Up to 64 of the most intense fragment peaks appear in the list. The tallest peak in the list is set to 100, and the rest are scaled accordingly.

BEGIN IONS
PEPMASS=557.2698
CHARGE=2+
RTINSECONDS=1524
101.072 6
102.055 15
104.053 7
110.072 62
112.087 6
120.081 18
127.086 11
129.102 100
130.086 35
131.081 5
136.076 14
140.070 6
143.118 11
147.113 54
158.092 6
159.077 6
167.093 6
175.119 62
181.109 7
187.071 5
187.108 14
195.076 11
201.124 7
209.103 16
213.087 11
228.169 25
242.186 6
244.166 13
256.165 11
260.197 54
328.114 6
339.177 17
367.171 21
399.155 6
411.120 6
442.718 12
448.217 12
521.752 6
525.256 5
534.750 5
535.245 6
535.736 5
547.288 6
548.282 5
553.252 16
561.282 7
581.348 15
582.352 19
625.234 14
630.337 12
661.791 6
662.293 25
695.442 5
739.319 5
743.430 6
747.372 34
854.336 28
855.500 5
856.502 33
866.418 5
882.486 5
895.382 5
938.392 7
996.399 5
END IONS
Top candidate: ASAHWEGDLK - 99%
Modified residues: none | Mass error: -0.0 ppm | Intensity explained: 51% | Backbone bonds with an ion: 8 of 9 | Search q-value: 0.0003 | Measured neutral mass: 1112.525 Da
Assigned peaks: {"147.113": "y1", "260.197": "y2", "561.282": "y5", "747.372": "y6", "442.718": "y7 2+", "521.752": "y9 2+", "159.077": "b2", "367.171": "b4", "553.252": "b5", "739.319": "b7", "854.336": "b8", "129.102": "y1-H2O", "130.086": "y1-NH3", "242.186": "y2-H2O", "866.418": "y7-H2O", "535.245": "b5-H2O", "131.081": "a2", "339.177": "a4", "525.256": "a5", "102.055": "immonium E", "110.072": "immonium H"}

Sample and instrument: The protease used was trypsin. Acquisition: HCD on Q Exactive.